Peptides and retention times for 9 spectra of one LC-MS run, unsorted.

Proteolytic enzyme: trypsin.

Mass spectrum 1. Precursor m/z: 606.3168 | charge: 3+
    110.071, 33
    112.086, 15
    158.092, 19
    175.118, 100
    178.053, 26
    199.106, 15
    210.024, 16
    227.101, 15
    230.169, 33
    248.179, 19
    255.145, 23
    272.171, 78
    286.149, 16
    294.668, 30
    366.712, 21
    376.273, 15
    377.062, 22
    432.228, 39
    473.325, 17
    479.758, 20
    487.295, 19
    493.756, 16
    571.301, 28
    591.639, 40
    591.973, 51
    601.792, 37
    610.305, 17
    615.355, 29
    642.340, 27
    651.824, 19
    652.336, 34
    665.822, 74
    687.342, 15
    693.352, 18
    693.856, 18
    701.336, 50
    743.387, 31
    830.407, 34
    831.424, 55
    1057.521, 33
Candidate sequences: {"(+229.16)-SDRATPESEQALQR": "99%"}
Labelled peaks: y(1) 175.118; b(10)++ 665.822; y(7) 831.424; b(11)++ 701.336; b(2) 432.228; b(9)++ 601.792; y(9) 1057.521; tag ion 230.169; b(5)-NH3 743.387; b(3)++ 294.668; y(5) 615.355; b(3)-NH3 571.301; b(4)-NH3 642.340; y(4) 487.295; y(1)-NH3 158.092; y(12)++ M+1 693.856; y(12)++ 693.352; b(7)++ 493.756; y(2)-NH3 286.149; R-NH3 immonium 112.086; int. PE 227.101; int. TP 199.106
Elution time: 26.1 minutes

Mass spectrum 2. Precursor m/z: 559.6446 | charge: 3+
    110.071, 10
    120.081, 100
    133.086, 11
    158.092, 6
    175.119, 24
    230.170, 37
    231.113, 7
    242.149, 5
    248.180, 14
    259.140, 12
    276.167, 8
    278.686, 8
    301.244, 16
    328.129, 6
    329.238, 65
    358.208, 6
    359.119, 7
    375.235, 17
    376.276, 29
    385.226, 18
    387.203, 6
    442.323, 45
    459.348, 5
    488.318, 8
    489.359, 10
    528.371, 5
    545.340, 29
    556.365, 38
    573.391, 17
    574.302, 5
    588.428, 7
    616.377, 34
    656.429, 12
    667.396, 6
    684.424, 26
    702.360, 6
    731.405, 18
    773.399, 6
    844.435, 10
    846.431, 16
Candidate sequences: {"(+229.16)-VLNQFDDAGIVTR": "99%"}
Labelled peaks: F immonium 120.081; b(1) 329.238; b(2) 442.323; b(3) 556.365; tag ion 230.170; y(6) 616.377; y(5) 545.340; b(4) 684.424; y(1) 175.119; y(7) 731.405; y(3) 375.235; y(8) 846.431; a(1) 301.244; a(4) 656.429; y(2)-NH3 259.140; y(2) 276.167; y(4) 488.318; int. DDAG 359.119; y(3)-NH3 358.208; y(1)-NH3 158.092; b(4)-NH3 667.396; a(3) 528.371; int. AGI 242.149
Elution time: 54.4 minutes

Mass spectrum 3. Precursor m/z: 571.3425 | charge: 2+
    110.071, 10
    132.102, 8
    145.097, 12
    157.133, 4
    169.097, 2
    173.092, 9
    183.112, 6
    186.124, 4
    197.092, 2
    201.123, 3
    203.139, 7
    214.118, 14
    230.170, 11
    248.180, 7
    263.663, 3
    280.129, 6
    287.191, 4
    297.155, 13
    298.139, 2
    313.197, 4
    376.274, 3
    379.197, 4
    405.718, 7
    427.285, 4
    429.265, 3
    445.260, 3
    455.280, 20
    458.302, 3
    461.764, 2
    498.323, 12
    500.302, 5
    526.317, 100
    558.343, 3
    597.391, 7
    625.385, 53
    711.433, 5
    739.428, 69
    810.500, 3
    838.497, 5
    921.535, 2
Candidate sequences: {"(+229.16)-GPAAVNVTAI": "99%"}
Labelled peaks: b(4) 526.317; b(6) 739.428; b(5) 625.385; b(3) 455.280; int. VN 214.118; int. TA-CO 145.097; a(4) 498.323; tag ion 230.170; int. TA 173.092; y(1) 132.102; y(2) 203.139; a(5) 597.391; int. VT-H2O 183.112; a(6) 711.433; b(7) 838.497; int. VN-CO 186.124; b(1) 287.191; a(3) 427.285; int. VT 201.123; a(7) 810.500; int. PA 169.097; b(8)-H2O 921.535
Elution time: 52.5 minutes

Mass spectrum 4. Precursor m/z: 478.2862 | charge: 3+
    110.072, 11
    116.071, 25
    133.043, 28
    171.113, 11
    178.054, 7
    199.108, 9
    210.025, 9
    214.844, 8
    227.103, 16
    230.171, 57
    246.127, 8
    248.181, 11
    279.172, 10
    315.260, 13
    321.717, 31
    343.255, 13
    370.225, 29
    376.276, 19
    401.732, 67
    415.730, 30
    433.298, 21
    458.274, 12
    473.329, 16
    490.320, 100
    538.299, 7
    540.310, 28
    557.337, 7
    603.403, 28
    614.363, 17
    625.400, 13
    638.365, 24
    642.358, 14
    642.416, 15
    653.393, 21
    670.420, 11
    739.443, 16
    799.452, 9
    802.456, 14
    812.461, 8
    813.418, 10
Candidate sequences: {"(+229.16)-RGGGLC(+57.02)LGGK(+229.16)": "99%"}
Labelled peaks: y(3) 490.320; tag ion 230.171; b(6)++ 415.730; C(cam) immonium 133.043; b(4)-NH3 540.310; y(4) 603.403; b(5)-NH3 653.393; y(2) 433.298; y(1) 376.276; b(5) 670.420; b(6)-NH3 813.418; b(4)++ 279.172; b(4) 557.337
Elution time: 36.4 minutes

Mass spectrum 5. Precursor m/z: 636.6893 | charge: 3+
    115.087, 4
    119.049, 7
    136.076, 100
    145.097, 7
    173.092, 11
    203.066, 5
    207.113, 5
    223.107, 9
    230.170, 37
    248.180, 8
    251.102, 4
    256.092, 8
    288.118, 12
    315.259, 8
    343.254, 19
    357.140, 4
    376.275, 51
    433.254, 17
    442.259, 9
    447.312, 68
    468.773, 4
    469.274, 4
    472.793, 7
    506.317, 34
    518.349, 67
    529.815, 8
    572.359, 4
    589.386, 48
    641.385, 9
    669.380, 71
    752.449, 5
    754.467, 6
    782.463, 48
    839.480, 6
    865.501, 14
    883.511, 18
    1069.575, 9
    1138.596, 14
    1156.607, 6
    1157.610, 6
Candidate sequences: {"(+229.16)-IYYITADSYAAAK(+229.16)": "99%"}
Labelled peaks: Y immonium 136.076; b(3) 669.380; y(2) 447.312; y(3) 518.349; y(1) 376.275; b(4) 782.463; y(4) 589.386; tag ion 230.170; b(2) 506.317; b(1) 343.254; b(5) 883.511; b(5)-H2O 865.501; b(8)-H2O 1138.596; int. TAD 288.118; int. TA 173.092; b(7) 1069.575; a(3) 641.385; int. SY-CO 223.107; a(1) 315.259; int. TA-CO 145.097; y(6) 839.480; b(8) M+1 1157.610; a(4) 754.467; b(8) 1156.607; y(5) 752.449; int. DS 203.066; y(4)-NH3 572.359; int. SY 251.102
Elution time: 56.7 minutes

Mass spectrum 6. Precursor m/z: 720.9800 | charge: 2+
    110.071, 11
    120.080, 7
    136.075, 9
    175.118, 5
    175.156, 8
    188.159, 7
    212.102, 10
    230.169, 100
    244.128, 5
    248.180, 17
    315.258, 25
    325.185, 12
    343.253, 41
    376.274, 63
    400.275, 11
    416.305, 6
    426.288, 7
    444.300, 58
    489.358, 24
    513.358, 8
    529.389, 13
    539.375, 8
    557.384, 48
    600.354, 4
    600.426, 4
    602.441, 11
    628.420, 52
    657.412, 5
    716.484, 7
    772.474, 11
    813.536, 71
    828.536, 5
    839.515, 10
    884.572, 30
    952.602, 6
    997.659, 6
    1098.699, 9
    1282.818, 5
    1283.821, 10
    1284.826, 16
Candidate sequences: {"(+229.16)-LTIAPNLLK(+229.16)": "99%"}
Labelled peaks: tag ion 230.169; y(5) 813.536; y(1) 376.274; b(2) 444.300; b(4) 628.420; b(3) 557.384; b(1) 343.253; y(6) 884.572; a(1) 315.258; y(2) 489.358; a(3) 529.389; int. PNL 325.185; y(3) 602.441; b(6) 839.515; int. PN 212.102; y(8) 1098.699; b(3)-H2O 539.375; b(2)-H2O 426.288; y(4) 716.484; a(2) 416.305; y(7) 997.659; b(7) 952.602; a(4) 600.426
Elution time: 60.2 minutes

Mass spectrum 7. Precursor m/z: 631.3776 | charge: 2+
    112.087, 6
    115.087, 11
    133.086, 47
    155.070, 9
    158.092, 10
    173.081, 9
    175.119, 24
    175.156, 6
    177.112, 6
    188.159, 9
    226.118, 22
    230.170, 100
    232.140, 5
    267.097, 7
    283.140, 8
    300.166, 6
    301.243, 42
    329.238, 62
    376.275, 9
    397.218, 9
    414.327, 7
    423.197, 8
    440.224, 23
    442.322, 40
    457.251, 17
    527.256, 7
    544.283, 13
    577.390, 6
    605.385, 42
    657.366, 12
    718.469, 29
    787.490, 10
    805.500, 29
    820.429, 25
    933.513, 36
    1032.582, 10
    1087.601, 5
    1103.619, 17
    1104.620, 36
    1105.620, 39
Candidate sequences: {"(+229.16)-VIYLSPQGR": "99%"}
Labelled peaks: tag ion 230.170; b(1) 329.238; b(3) 605.385; a(1) 301.243; b(2) 442.322; y(8) 933.513; b(5) 805.500; b(4) 718.469; y(7) 820.429; y(1) 175.119; y(4)-NH3 440.224; int. PQ 226.118; y(4) 457.251; y(5) 544.283; y(6) 657.366; y(1)-NH3 158.092; b(5)-H2O 787.490; int. PQG 283.140; a(2) 414.327; y(5)-NH3 527.256; R-NH3 immonium 112.087; a(3) 577.390; y(2) 232.140
Elution time: 47.7 minutes

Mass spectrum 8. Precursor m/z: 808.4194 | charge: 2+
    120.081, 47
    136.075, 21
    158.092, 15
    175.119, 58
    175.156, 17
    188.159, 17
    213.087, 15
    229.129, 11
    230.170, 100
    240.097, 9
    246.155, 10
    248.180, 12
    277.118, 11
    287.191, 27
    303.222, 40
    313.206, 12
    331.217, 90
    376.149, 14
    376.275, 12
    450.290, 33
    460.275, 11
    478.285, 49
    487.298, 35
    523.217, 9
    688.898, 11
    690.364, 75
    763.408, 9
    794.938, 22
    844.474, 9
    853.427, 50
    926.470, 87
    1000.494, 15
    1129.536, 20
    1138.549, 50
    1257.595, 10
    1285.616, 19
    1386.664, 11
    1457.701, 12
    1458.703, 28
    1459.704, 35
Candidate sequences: {"(+229.16)-TFPDYFEQLAR": "99%"}
Labelled peaks: tag ion 230.170; b(1) 331.217; y(7) 926.470; b(4) 690.364; y(1) 175.119; y(9) 1138.549; b(5) 853.427; b(2) 478.285; F immonium 120.081; a(1) 303.222; y(4) 487.298; a(2) 450.290; Y immonium 136.075; b(7) 1129.536; y(10) 1285.616; int. PD 213.087; b(6) 1000.494; y(1)-NH3 158.092; int. PDY 376.149; b(2)-H2O 460.275; int. FE 277.118; y(2)-NH3 229.129; y(2) 246.155; b(8) 1257.595; y(6) 763.408; int. FPDY 523.217
Elution time: 64.3 minutes

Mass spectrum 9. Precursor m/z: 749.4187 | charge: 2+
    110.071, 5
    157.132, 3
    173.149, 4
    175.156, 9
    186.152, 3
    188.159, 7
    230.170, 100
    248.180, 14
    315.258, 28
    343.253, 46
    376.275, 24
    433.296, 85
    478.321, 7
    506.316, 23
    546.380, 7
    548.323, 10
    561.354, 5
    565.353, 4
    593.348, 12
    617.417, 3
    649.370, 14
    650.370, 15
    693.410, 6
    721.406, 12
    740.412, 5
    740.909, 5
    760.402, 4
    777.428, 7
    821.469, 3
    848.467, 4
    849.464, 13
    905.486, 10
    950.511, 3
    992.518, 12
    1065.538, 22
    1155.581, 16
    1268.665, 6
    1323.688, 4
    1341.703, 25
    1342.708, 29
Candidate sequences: {"(+229.16)-LYSGAQTDGK(+229.16)": "99%"}
Labelled peaks: tag ion 230.170; y(2) 433.296; b(1) 343.253; a(1) 315.258; y(1) 376.275; b(2) 506.316; b(8) 1065.538; y(9) 1155.581; b(4) 650.370; y(4) 649.370; b(6) 849.464; y(8) 992.518; b(3) 593.348; b(5) 721.406; y(7) 905.486; y(3) 548.323; a(2) 478.321; y(5) 777.428; a(5) 693.410; precursor-NH3++ 740.909; precursor-H2O++ 740.412; y(6) 848.467; a(3) 565.353; y(5)-NH3 760.402; a(6) 821.469; b(7) 950.511
Elution time: 38.1 minutes